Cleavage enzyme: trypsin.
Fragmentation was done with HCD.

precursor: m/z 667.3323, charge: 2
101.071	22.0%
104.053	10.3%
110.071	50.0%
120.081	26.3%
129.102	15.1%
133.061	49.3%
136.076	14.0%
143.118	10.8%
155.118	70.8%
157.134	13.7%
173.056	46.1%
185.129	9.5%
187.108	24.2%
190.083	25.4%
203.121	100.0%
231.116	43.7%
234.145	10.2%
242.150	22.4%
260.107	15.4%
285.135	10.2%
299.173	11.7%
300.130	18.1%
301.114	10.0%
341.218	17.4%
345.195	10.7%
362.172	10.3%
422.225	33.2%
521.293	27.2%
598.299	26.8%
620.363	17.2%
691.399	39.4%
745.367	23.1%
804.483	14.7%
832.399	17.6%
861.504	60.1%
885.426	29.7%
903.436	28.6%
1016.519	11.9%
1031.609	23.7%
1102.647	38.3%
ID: DVFVHFSAIQGN (prob. 0.99)
Chemical formula: C61H88N16O18 | Calculated mass: 1332.6463 Da | Share of listed intensity explained: 41% | Bond coverage: 8 of 11 | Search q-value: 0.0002 | Precursor neutral mass: 1332.650 Da | Peptide ends: one end was not made by the enzyme
Assignments: 110.071: imm. H | 133.061: y1 | 173.056: y2-NH3 | 885.426: b8-H2O | 903.436: b8 | 598.299: b5 | 120.081: imm. F | 190.083: y2 | 187.108: a2 | 745.367: b6 | 101.071: imm. Q | 300.130: y3-H2O | 832.399: b7 | 1016.519: b9 | 299.173: int. IQG | 362.172: b3 | 301.114: y3-NH3